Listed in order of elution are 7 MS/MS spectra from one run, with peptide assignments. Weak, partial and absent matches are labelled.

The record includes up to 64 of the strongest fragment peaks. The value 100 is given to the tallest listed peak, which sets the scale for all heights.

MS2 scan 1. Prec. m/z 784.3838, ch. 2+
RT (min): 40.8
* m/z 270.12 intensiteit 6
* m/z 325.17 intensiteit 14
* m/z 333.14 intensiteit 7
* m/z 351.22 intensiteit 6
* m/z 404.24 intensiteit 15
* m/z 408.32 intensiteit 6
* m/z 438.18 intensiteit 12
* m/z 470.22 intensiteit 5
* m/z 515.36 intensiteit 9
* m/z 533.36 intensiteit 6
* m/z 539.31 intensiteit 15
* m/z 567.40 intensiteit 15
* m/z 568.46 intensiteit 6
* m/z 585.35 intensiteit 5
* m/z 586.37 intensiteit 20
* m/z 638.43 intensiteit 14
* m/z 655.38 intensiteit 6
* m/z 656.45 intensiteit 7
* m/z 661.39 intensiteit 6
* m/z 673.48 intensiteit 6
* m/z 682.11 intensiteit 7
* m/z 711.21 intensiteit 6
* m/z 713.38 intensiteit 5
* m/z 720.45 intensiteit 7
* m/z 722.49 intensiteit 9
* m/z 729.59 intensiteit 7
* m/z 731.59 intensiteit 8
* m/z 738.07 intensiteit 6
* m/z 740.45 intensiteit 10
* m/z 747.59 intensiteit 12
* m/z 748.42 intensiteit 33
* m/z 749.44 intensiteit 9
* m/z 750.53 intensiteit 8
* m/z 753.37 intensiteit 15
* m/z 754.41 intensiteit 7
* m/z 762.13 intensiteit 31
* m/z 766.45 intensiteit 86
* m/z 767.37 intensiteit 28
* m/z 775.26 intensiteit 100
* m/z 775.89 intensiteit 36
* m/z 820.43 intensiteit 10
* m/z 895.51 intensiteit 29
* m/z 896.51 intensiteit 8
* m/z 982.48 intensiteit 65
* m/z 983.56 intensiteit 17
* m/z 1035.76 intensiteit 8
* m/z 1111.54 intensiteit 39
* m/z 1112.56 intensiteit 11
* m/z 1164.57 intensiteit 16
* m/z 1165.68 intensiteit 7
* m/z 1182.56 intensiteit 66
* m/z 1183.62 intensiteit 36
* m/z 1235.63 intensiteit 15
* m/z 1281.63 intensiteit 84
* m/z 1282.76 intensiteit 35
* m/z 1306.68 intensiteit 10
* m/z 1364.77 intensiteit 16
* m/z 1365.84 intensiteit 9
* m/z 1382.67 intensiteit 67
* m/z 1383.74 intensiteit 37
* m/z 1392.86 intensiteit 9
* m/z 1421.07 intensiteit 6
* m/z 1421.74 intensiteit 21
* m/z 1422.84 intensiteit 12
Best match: [+57.0215]-KTVAESFSQEAADK (70%)
Peak identities:
  270.12 b2-NH3
  333.14 y3
  404.24 y4
  515.36 y5-H2O
  533.36 y5
  586.37 b5
  655.38 b6-H2O
  656.45 b6-NH3
  661.39 y6
  673.48 b6
  748.42 y7
  749.44 y7 iso1
  775.26 prec-H2O^2
  820.43 b7
  895.51 y8
  896.51 y8 iso1
  982.48 y9
  983.56 y9 iso1
  1111.54 y10
  1112.56 y10 iso1
  1164.57 b10
  1165.68 b10 iso1
  1182.56 y11
  1183.62 y11 iso1
  1235.63 b11
  1281.63 y12
  1282.76 y12 iso1
  1306.68 b12
  1382.67 y13
  1383.74 y13 iso1
  1421.74 b13
  1422.84 b13 iso1

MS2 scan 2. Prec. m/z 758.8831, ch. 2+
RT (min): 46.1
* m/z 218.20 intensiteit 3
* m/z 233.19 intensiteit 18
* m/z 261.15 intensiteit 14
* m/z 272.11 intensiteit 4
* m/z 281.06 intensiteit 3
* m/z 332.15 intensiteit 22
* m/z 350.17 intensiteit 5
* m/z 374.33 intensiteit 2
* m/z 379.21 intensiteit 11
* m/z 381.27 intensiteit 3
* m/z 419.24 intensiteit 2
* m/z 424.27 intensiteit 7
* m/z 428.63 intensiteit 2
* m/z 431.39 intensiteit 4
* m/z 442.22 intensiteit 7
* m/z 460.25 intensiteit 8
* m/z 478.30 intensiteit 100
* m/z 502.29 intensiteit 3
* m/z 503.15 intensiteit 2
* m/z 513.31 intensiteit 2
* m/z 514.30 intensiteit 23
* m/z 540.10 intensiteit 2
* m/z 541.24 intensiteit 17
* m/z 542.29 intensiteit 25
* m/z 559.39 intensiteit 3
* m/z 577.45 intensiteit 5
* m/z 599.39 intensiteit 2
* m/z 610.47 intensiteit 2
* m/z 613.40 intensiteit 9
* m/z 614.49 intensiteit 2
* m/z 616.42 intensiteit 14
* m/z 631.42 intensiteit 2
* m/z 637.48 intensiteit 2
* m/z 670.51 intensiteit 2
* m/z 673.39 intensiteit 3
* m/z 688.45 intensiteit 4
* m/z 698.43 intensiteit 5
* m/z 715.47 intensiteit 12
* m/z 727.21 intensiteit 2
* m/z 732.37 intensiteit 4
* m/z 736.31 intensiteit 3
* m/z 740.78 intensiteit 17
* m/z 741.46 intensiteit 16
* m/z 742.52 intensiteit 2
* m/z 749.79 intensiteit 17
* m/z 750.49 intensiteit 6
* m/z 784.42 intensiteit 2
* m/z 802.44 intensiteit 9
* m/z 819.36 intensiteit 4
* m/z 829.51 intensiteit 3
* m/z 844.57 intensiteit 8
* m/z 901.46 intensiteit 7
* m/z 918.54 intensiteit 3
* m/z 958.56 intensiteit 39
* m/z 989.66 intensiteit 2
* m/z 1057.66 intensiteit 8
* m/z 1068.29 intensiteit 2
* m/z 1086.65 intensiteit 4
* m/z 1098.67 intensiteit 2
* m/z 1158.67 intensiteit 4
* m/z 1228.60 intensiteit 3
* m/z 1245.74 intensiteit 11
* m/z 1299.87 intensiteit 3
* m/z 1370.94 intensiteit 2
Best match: [+57.0215]-VDSTVNEVNAGGVAK (65%)
Peak identities:
  218.20 y2
  272.11 b2
  374.33 y4
  431.39 y5
  442.22 b4-H2O
  460.25 b4
  502.29 y6
  541.24 b5-H2O
  542.29 b5-NH3
  559.39 b5
  599.39 y7-NH3
  616.42 y7
  673.39 b6
  698.43 y8-NH3
  715.47 y8
  749.79 prec-H2O^2
  784.42 b7-H2O
  802.44 b7
  844.57 y9
  901.46 b8
  958.56 y10
  1057.66 y11
  1086.65 b10
  1158.67 y12
  1228.60 y13-NH3
  1245.74 y13

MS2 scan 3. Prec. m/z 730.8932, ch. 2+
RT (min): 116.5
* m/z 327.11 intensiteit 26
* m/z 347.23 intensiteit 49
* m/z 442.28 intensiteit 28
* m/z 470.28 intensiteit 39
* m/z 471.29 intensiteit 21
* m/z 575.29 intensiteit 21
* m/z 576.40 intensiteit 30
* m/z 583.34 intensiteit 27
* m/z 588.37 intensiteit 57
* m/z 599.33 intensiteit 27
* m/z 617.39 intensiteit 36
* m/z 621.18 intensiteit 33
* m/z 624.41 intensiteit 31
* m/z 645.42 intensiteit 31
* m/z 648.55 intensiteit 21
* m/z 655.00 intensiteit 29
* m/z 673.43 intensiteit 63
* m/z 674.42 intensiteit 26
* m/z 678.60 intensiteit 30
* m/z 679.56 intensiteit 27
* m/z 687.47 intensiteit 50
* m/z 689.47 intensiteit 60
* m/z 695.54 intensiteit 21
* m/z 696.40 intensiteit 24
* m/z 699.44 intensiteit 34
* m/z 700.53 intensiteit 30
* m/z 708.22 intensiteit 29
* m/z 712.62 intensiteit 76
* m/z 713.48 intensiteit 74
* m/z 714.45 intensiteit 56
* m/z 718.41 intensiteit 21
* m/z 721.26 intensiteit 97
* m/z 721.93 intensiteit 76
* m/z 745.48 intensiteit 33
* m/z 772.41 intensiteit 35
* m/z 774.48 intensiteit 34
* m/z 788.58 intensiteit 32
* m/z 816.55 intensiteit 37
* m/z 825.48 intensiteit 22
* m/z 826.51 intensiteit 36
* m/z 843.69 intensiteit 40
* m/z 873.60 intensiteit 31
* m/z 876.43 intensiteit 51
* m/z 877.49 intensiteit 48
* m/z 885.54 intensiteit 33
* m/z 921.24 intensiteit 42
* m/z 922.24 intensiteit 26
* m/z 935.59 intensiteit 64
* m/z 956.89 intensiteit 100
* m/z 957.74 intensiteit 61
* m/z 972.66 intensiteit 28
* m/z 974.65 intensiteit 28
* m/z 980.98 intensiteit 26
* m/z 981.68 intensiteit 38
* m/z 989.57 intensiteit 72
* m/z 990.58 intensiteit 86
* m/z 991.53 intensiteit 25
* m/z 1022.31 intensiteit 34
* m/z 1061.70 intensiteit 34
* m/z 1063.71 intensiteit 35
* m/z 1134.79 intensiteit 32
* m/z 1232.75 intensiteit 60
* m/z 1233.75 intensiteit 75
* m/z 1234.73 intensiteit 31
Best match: [+26.0157]-NGEAQFVINTLTK (75%)
Peak identities:
  327.11 b3
  576.40 y5
  673.43 b6
  674.42 b6 iso1
  689.47 y6
  721.93 prec-H2O^2
  772.41 b7
  788.58 y7
  885.54 b8
  935.59 y8
  1063.71 y9
  1134.79 y10

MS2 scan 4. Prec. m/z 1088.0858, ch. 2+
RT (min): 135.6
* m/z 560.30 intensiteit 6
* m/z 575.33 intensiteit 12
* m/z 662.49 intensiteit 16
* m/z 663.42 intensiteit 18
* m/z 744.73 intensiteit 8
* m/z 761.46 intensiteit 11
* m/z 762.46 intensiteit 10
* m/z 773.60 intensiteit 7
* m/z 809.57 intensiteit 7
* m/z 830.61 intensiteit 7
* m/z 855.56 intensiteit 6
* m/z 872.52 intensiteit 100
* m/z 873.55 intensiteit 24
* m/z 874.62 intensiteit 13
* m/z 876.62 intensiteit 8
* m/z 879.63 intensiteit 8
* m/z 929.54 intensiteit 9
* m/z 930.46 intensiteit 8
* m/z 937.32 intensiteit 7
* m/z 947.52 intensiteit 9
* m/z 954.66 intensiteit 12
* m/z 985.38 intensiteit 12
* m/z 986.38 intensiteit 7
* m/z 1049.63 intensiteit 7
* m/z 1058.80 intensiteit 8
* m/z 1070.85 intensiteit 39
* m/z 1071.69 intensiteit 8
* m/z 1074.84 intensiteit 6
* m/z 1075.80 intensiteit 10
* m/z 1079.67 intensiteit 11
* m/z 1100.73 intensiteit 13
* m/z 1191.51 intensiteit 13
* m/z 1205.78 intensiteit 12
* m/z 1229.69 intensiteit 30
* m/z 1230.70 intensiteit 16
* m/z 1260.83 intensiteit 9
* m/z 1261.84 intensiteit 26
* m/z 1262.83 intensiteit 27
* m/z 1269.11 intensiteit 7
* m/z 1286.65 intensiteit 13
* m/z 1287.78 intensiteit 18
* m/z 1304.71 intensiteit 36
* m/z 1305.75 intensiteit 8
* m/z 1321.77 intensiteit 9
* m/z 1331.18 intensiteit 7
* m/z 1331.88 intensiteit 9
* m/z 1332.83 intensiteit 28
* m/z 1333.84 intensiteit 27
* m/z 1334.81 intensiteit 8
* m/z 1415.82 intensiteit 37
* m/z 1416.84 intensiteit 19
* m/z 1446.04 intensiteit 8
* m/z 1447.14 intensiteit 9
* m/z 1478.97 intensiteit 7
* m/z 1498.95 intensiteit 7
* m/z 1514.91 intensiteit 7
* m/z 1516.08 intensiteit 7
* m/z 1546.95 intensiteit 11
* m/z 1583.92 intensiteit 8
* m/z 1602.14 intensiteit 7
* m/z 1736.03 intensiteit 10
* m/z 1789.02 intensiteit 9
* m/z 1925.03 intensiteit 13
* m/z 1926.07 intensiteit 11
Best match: no confident match

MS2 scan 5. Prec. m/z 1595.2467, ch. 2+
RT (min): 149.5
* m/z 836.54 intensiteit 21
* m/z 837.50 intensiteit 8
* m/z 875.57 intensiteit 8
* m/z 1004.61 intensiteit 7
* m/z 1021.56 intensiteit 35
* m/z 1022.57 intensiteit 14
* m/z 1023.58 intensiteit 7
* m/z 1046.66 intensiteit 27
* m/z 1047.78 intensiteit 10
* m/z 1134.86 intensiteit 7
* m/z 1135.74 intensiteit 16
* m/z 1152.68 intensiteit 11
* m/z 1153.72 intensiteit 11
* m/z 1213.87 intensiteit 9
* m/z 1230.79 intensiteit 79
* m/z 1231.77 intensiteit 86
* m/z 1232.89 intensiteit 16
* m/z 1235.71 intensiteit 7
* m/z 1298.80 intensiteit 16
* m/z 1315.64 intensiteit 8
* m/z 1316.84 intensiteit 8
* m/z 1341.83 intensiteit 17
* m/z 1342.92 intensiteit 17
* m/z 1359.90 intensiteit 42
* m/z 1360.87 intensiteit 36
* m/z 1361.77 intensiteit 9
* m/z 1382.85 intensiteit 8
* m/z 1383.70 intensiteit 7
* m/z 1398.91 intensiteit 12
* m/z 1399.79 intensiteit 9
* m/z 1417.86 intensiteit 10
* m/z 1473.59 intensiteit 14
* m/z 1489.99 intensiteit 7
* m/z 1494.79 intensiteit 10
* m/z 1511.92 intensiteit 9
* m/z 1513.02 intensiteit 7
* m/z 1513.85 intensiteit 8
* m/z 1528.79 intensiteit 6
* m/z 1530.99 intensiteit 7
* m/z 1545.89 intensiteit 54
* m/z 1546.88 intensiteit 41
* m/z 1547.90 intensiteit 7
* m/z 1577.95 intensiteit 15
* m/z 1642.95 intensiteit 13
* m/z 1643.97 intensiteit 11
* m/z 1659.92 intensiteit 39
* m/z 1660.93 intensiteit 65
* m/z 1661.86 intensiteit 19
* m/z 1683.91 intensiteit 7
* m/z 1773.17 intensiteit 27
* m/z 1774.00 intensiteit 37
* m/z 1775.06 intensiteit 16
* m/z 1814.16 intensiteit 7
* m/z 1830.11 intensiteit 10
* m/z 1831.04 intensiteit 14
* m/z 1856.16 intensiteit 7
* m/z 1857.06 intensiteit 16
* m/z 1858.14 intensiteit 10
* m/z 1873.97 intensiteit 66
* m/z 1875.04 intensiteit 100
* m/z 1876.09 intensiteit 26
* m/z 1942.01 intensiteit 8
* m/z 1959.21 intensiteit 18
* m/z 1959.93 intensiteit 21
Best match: EDYGIAENFLYTLN[+0.9840]GEEPSPIEVEAFNK (75%); alternatively EDYGIAEN[+0.9840]FLYTLNGEEPSPIEVEAFNK (10%)
Species: Bacillus subtilis
Peak identities for the first candidate:
  836.54 y7
  837.50 y7 iso1
  875.57 b8-NH3
  1021.56 b9-H2O
  1046.66 y9
  1047.78 y9 iso1
  1135.74 b10-NH3
  1152.68 b10
  1230.79 y11
  1298.80 b11-NH3
  1315.64 b11
  1341.83 y12-H2O
  1342.92 y12-H2O iso1
  1359.90 y12
  1360.87 y12 iso1
  1382.85 y25-H2O^2
  1473.59 y26^2
  1511.92 b13-H2O
  1513.02 b13-H2O iso1
  1528.79 y14-NH3
  1530.99 y27^2
  1545.89 y14
  1546.88 y14 iso1
  1642.95 y15-H2O
  1643.97 y15-H2O iso1
  1660.93 y15
  1661.86 y15 iso1
  1683.91 b15-H2O
  1774.00 y16
  1775.06 y16 iso1
  1831.04 b16
  1857.06 y17-H2O
  1858.14 y17-H2O iso1
  1875.04 y17
  1876.09 y17 iso1
  1942.01 b17-H2O
  1959.93 b17

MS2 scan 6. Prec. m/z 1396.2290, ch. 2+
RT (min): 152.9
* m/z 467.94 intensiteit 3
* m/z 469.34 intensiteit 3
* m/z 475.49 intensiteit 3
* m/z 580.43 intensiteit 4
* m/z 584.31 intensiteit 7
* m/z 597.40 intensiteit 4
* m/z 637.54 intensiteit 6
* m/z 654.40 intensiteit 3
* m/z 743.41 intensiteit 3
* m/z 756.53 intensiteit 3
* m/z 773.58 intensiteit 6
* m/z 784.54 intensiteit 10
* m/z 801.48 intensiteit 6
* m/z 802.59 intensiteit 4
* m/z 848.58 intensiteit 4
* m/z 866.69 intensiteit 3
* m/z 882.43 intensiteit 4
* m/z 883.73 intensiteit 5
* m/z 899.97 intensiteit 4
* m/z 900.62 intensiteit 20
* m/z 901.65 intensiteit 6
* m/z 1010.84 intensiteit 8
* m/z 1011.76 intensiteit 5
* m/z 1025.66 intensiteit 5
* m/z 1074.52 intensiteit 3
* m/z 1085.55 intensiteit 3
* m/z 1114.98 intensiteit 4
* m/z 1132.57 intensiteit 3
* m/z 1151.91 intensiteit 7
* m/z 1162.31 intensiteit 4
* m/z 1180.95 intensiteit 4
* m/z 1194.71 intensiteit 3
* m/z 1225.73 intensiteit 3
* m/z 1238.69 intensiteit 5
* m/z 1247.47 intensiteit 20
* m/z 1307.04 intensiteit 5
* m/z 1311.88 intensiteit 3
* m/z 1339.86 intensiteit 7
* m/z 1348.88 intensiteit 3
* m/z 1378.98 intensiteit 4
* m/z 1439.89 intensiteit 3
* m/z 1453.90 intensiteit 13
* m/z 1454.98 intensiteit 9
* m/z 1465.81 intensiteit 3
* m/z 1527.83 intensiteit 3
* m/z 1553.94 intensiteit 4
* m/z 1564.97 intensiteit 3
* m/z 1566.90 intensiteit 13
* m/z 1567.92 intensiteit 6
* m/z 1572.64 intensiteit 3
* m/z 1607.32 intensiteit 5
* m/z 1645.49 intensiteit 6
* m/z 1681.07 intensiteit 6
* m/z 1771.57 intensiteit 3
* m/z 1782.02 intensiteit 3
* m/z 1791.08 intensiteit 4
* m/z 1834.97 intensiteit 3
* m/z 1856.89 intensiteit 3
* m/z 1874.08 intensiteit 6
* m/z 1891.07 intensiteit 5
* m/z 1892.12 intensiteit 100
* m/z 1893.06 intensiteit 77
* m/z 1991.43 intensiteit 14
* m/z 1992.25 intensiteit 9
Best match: [+57.0215]-IQGIGAGFVPDILNTEVYDEIFPVK (30%)
Peak identities:
  469.34 b4
  580.43 b6-NH3
  597.40 b6
  637.54 b7-NH3
  654.40 b7
  773.58 a8
  784.54 b8-NH3
  801.48 b8
  883.73 b9-NH3
  900.62 b9
  901.65 b9 iso1
  1010.84 y8
  1011.76 y8 iso1
  1162.31 y21^2
  1225.73 b12
  1238.69 y10
  1247.47 y23^2
  1339.86 y11
  1453.90 y12
  1454.98 y12 iso1
  1553.94 b15
  1566.90 y13
  1567.92 y13 iso1
  1782.02 b17
  1874.08 y16-H2O
  1892.12 y16
  1893.06 y16 iso1
  1991.43 y17
  1992.25 y17 iso1

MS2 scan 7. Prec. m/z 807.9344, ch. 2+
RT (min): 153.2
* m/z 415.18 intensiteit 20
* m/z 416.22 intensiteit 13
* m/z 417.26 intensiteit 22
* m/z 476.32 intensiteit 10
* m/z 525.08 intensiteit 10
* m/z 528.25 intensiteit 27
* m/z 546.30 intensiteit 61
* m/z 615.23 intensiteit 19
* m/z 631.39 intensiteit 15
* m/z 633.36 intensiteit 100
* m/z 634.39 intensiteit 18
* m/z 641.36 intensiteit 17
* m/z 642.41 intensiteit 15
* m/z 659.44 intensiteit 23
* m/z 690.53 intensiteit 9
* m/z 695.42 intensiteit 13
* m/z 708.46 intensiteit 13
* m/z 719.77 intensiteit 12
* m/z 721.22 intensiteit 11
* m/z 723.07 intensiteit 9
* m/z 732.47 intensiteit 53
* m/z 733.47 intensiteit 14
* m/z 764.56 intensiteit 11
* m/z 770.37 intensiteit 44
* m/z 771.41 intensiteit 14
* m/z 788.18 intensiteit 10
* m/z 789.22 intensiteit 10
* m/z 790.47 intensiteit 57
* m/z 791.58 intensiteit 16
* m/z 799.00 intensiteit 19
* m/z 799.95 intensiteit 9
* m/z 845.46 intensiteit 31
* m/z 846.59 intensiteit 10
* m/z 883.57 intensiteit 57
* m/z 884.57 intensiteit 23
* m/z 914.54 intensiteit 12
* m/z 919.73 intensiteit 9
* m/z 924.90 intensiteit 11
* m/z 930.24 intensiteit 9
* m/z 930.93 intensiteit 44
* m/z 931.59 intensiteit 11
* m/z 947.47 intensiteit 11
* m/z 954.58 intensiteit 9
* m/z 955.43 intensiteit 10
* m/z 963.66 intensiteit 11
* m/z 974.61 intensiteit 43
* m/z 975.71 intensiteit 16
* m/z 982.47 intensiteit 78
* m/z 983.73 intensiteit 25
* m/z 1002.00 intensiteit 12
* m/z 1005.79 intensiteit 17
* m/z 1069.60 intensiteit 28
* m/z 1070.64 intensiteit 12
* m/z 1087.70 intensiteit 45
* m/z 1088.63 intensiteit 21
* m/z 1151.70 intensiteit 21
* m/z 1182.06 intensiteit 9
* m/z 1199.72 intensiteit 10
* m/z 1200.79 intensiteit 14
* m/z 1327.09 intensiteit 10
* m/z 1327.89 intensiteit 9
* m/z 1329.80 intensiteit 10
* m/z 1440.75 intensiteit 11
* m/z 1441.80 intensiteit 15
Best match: [+57.0215]-VEEILEIVSEELR (75%)
Peak identities:
  415.18 b3
  417.26 y3
  528.25 b4
  546.30 y4
  633.36 y5
  634.39 y5 iso1
  641.36 b5
  732.47 y6
  733.47 y6 iso1
  770.37 b6
  771.41 b6 iso1
  799.00 prec-H2O^2
  845.46 y7
  846.59 y7 iso1
  883.57 b7
  884.57 b7 iso1
  954.58 a8
  974.61 y8
  975.71 y8 iso1
  982.47 b8
  1069.60 b9
  1070.64 b9 iso1
  1087.70 y9
  1088.63 y9 iso1
  1200.79 y10
  1329.80 y11
  1440.75 b12
  1441.80 y12-NH3

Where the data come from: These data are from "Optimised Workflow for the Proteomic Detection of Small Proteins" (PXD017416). Sample from Bacillus subtilis subsp. subtilis str. 168. It compares small protein enrichment on small-pore solid phase material, alternative proteases to trypsin (Lys-C, Arg-C, chymotrypsin) and a proteogenomic search database, and applies the protocol to cells grown under 14 conditions. The sample: strain: 168 trp+; material: cells; extract: trypsin digest; method: LTQ Orbitrap Elite, CID. The digestion used trypsin. For these spectra the fragmentation method was CID. Fragment masses are of low resolution, good to about 0.5 m/z.